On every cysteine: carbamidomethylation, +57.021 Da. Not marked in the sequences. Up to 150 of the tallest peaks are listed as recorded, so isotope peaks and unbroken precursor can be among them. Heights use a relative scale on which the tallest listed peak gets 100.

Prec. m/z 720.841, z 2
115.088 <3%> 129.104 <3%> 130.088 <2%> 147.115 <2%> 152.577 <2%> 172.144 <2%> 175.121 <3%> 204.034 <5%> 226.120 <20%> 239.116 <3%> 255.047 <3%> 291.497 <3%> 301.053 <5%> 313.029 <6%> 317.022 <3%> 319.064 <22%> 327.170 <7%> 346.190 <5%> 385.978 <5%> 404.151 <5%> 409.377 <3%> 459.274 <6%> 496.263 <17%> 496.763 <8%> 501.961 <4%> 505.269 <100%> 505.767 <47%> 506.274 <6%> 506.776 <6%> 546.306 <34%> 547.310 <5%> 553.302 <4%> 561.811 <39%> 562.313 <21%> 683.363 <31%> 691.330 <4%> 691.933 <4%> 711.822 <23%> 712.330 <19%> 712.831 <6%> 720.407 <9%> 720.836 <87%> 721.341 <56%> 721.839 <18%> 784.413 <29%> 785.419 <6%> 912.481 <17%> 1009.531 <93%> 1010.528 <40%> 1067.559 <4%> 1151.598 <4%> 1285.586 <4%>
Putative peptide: [Carbamyl]-CDLPQTHSLGNR (99%)
Mods: carbamylation on the N-terminus
Molecular formula: C57H93N21O21S
Observed mass: 1439.667 Da
Matched peaks: y1 at 175.121 | y3 at 346.190 | y4 at 459.274 | y5 at 546.306 | y6 at 683.363 | y7 at 784.413 | y8 at 912.481 | y9 at 1009.531 | y9(2+) at 505.269 | y10(2+) at 561.811 | y9-18(2+) at 496.263 | y10-17(2+) at 553.302 | internal PQ at 226.120 | internal TH at 239.116 | internal PQT at 327.170 | y9-18(2+) isotope at 496.763 | y9(2+) isotope at 505.767 | y5 isotope at 547.310 | y10(2+) isotope at 562.313 | y7 isotope at 785.419 | y9 isotope at 1010.528

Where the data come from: Source organism: Homo sapiens. Peptides were fragmented with HCD.